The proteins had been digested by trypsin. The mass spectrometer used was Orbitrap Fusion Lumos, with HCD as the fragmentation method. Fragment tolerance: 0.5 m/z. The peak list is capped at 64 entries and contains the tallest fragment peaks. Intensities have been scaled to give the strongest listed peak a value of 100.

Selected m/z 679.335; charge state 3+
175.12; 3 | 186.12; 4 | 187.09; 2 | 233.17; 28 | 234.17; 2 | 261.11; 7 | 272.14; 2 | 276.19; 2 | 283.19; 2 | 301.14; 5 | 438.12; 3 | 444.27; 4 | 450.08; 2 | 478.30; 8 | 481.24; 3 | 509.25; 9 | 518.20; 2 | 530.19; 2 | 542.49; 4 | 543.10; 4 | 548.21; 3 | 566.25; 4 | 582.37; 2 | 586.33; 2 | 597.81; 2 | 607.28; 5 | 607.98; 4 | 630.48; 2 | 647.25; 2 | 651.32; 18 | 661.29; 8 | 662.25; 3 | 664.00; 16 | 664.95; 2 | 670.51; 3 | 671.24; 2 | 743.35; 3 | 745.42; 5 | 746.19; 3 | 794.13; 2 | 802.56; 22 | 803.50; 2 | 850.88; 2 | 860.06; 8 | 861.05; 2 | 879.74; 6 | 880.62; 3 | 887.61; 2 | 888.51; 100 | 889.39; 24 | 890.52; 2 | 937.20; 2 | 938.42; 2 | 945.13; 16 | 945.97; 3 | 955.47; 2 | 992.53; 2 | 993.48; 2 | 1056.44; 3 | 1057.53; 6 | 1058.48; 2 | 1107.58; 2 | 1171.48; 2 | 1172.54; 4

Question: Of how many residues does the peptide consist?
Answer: Number of residues: 18.

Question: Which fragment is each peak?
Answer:
175.12 → y1
444.27 → y3
955.47 → y9
478.30 → y9^2
543.10 → y10^2
607.28 → y11^2
664.00 → y12^2
745.42 → y13^2
802.56 → y14^2
860.06 → y15^2
888.51 → y16^2
945.13 → y17^2
261.11 → b2
233.17 → a2

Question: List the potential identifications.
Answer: FLGDNYLEEGPAGNDIRR
Conf.: 99%
Not ruled out: none close

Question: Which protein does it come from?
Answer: AMP deaminase 1 (AMPD1, P23109), residues 700 to 717.

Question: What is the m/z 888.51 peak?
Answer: The signal at m/z 888.51 corresponds to y16^2, namely the last 16 residues (GDNYLEEGPAGNDIRR), charge 2+.